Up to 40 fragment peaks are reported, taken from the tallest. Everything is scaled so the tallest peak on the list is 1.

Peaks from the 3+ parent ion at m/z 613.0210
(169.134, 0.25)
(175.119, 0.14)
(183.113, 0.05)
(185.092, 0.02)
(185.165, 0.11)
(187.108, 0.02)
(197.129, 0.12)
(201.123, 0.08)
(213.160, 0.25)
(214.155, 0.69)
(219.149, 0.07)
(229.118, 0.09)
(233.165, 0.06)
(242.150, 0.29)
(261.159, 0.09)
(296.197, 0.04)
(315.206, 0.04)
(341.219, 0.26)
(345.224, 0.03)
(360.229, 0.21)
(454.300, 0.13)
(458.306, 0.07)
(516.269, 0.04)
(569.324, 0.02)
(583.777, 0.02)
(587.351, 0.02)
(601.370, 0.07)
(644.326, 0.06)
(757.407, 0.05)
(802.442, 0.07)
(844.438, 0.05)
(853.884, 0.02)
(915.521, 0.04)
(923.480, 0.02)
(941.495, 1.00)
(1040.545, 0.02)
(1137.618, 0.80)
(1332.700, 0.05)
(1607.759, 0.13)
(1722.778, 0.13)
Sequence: (cam)-AIVIFVPVPSLQGFHR
Confidence: 0.75
Next best: n/a
Observed mass: 1836.041 Da
Annotated peaks:
y1 +R	175.119
y4 +GFH	516.269
y5 +Q	644.326
y6 +L	757.407
y7 +S	844.438
y8 +P	941.495
y10 +PV	1137.618
b2 +(cam)-AI	242.150
b3 +V	341.219
b4 +I	454.300
b5 +F	601.370
y8-H2O	923.480
a2	214.155
int. VP-CO	169.134
int. SL-H2O	183.113
int. PS	185.092
int. IV-CO	185.165
int. VP	197.129
int. SL	201.123
int. IV	213.160
int. IF-CO	233.165
int. IF	261.159
int. VPV	296.197
int. VIF	360.229

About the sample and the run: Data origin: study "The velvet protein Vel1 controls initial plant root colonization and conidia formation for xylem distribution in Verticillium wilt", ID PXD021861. Material from Verticillium dahliae JR2 was analysed. Experimental condition: strain: JR2; material: mycelium; medium: potato dextrose medium; time: 72 h growth; extract: GFP-Trap affinity pull-down. Protein digestion was performed with trypsin. Instrument | Q Exactive HF. Fragment m/z values are singly charged equivalents where a charge could be assigned, and as recorded otherwise.